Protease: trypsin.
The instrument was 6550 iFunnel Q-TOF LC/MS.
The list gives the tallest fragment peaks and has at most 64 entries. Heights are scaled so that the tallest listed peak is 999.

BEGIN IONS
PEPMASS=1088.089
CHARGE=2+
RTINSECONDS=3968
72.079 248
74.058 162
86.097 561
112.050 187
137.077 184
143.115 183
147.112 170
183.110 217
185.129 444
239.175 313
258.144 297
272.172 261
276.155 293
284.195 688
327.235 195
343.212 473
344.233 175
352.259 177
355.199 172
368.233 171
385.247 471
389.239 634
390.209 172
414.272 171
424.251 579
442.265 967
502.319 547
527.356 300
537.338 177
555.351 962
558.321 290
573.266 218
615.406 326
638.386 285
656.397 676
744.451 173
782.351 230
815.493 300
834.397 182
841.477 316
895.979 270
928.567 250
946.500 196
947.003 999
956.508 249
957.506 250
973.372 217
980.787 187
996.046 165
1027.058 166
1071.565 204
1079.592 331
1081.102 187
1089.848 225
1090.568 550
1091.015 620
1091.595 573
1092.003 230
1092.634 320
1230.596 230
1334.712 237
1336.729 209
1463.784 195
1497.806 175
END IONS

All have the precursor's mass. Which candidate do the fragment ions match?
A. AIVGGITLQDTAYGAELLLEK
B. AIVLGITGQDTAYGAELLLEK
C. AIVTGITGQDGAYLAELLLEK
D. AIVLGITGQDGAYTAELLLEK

Result: C, AIVTGITGQDGAYLAELLLEK.

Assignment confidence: almost certain
Fragment annotation:
* 147.11 = y1
* 276.16 = y2
* 389.24 = y3
* 502.32 = y4
* 615.41 = y5
* 744.45 = y6
* 815.49 = y7
* 928.57 = y8
* 1334.71 = y12
* 895.98 = y17++
* 946.50 = y18++
* 996.05 = y19++
* 185.13 = b2
* 284.20 = b3
* 385.25 = b4
* 442.27 = b5
* 555.35 = b6
* 656.40 = b7
* 841.48 = b9
* 956.51 = b10
* 258.14 = y2-H2O
* 424.25 = b5-H2O
* 537.34 = b6-H2O
* 638.39 = b7-H2O
* 1230.60 = b13-NH3
* 414.27 = a5
* 527.36 = a6
* 1079.59 = prec-NH3++
* 72.08 = immonium V
* 74.06 = immonium T
* 86.10 = immonium L/I
* 957.51 = b10 isotope